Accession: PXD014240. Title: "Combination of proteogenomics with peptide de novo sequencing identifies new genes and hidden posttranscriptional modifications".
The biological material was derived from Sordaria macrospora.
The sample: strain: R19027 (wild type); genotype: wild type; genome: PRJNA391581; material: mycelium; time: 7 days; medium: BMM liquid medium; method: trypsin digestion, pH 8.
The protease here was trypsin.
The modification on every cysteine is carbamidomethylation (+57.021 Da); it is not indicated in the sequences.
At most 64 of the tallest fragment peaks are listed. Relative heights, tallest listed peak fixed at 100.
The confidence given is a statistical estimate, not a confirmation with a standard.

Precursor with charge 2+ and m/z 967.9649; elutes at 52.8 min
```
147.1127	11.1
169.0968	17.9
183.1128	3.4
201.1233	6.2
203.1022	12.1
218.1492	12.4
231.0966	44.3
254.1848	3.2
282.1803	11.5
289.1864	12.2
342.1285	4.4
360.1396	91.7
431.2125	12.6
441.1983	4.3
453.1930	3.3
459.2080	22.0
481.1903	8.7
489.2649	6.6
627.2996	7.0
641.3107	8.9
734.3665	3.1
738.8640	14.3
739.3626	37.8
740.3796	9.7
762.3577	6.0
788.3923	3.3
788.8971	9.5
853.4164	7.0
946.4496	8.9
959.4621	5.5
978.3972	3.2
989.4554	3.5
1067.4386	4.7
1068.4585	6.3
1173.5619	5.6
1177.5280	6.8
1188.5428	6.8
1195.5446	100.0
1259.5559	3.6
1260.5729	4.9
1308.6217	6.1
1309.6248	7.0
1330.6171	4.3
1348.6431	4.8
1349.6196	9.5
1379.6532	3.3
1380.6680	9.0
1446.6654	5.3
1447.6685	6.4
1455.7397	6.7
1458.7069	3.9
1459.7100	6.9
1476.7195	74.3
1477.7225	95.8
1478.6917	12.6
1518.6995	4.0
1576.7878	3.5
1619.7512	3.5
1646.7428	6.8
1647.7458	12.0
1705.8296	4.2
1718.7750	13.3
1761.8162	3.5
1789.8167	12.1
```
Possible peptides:
  TEEVPAIPETEVEAEAAK and a sodium ion in place of a proton (+21.982 Da), position not fixed by the fragments | 90%
Protein match: PH domain-containing protein (SMACR_00211, A0A8S9A1B3)
Protein positions: 477-494
Explained peaks: 147.1127 y1 | 218.1492 y2 | 289.1864 y3 | 489.2649 y5 | 1195.5446 y11 | 1308.6217 y12 | 1379.6532 y13 | 1476.7195 y14 | 738.8640 y14++ | 788.3923 y15++ | 231.0966 b2 | 360.1396 b3 | 459.2080 b4 | 627.2996 b6 | 740.3796 b7 | 1446.6654 b13 | 1646.7428 b15 | 201.1233 y2-NH3 | 1177.5280 y11-H2O | 1458.7069 y14-H2O | 1459.7100 y14-NH3 | 342.1285 b3-H2O | 441.1983 b4-H2O | 203.1022 a2 | 431.2125 a4 | 959.4621 p-NH3++ | 169.0968 int PA | 282.1803 int PAI | 481.1903 int E[+21.9819]TEV | 1309.6248 y12 isotope | 1447.6685 b13 isotope | 1477.7225 y14 isotope | 1647.7458 b15 isotope